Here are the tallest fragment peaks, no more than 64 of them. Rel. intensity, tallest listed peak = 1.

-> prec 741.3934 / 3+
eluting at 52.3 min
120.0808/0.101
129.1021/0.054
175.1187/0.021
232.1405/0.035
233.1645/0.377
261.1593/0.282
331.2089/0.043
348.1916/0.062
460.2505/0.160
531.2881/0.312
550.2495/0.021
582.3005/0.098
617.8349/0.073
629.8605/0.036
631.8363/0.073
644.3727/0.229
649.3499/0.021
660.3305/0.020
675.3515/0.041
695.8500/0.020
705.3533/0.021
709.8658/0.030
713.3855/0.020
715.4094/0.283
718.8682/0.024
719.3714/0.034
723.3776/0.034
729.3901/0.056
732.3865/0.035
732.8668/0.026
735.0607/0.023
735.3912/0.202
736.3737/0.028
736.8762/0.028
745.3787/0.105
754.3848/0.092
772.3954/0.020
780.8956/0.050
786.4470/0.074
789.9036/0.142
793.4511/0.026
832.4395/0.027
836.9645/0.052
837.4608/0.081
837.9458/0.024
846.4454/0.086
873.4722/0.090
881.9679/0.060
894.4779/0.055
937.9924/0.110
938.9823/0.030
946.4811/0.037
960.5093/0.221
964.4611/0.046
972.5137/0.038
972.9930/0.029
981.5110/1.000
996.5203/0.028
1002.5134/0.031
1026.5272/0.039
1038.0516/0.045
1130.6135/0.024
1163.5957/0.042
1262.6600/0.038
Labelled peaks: 175.1187: y1 +R; 232.1405: y2 +G; 331.2089: y3 +V; 460.2505: y4 +E; 531.2881: y5 +A; 644.3727: y6 +I; 715.4094: y7 +A; 786.4470: y8 +A; 873.4722: y9 +S; 960.5093: y10 +S; 1130.6135: y12 +AV; 629.8605: y13(2+) +K; 793.4511: y16(2+) +DVL; 836.9645: y17(2+) +S; 894.4779: y18(2+) +D; 937.9924: y19(2+) +S; 981.5110: y20(2+) +S; 1038.0516: y21(2+) +L; 261.1593: b2 +FL; 348.1916: b3 +S; 550.2495: b5 +SD; 964.4611: b9; 1163.5957: b11 +KA; 582.3005: b11(2+); 1262.6600: b12 +V; 631.8363: b12(2+); 675.3515: b13(2+) +S; 718.8682: b14(2+) +S; 754.3848: b15(2+) +A; 789.9036: b16(2+) +A; 846.4454: b17(2+) +I; 881.9679: b18(2+) +A; 946.4811: b19(2+) +E; 972.5137: y20-H2O(2+); 972.9930: y20-NH3(2+); 709.8658: b14-H2O(2+); 745.3787: b15-H2O(2+); 780.8956: b16-H2O(2+); 233.1645: a2; 735.3912: precursor-H2O(3+); 120.0808: F immonium; 719.3714: b14(2+) M+1; 837.4608: y17(2+) M+1
Potential peptides:
- FLSSDSDVLKAVSSAAIAEVGR - 99%
Modifications: none
Chemical formula: C96H160N26O34
Theoretical neutral mass: 2221.1590 Da
Error: -0.3 ppm
Cleavages seen: 19 of 21

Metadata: Fragment ions were generated by HCD. Sample: chemically synthesised peptides.